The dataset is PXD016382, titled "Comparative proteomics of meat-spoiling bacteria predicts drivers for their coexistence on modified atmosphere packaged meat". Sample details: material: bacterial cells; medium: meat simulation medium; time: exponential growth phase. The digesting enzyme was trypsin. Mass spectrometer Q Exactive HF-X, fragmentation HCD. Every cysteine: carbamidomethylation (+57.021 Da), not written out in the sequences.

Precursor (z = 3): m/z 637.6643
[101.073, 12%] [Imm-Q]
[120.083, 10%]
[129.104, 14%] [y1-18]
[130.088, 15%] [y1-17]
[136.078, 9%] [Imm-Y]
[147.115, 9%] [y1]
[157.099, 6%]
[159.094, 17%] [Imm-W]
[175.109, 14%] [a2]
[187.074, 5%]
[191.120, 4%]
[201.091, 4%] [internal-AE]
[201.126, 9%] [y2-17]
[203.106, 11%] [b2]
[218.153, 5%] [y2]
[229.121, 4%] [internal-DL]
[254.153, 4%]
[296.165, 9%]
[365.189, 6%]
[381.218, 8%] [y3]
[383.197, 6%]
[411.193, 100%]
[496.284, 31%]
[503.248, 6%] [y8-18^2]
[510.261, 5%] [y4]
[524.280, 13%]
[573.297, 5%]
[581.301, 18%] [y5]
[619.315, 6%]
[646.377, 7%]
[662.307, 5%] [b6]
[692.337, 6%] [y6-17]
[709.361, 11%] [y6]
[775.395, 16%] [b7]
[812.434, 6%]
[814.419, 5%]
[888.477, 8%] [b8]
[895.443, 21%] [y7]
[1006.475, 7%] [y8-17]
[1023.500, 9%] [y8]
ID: TTTDKDLIQWQAEYAK [99%]
Formula: C85H131N21O29 | Precursor error: +15.1 ppm | Bonds covered: 11 of 15 | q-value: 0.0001 | Protein match: DNA replication and repair protein RecF (recF, A0A1D2LGQ6) | Residues: 54-69 | Protein's organism: Brochothrix thermosphacta | Precursor neutral mass: 1909.971 Da | Order not shown by the fragments: T3-D6